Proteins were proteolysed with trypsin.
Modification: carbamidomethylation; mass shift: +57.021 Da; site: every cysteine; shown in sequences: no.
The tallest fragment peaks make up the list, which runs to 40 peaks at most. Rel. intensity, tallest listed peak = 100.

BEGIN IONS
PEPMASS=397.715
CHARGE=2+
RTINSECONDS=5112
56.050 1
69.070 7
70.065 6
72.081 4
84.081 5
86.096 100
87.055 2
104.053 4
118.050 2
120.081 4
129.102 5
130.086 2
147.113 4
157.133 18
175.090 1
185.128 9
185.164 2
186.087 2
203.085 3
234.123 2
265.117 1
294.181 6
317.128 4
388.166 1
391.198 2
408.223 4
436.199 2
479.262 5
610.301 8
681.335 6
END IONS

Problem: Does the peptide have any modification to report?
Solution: Negative.

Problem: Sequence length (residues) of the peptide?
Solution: The peptide is 7 residues long.

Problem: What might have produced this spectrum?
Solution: IAMANFK
Confidence in the match: almost certain, 99%

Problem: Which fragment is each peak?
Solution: 86.096: imm. L/I; 157.133: a2; 185.128: b2; 610.301: y5; 681.335: y6; 294.181: y2; 479.262: y4; 84.081: imm. K-17; 129.102: y1-18; 317.128: int(MAN); 147.113: y1; 408.223: y3; 104.053: imm. M; 120.081: imm. F; 203.085: int(AM); 186.087: int(AN); 87.055: imm. N; 130.086: y1-17; 391.198: y3-17; 175.090: int(AM-28); 388.166: int(AMAN)

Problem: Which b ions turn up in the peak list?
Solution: b2.

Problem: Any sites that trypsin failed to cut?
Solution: None.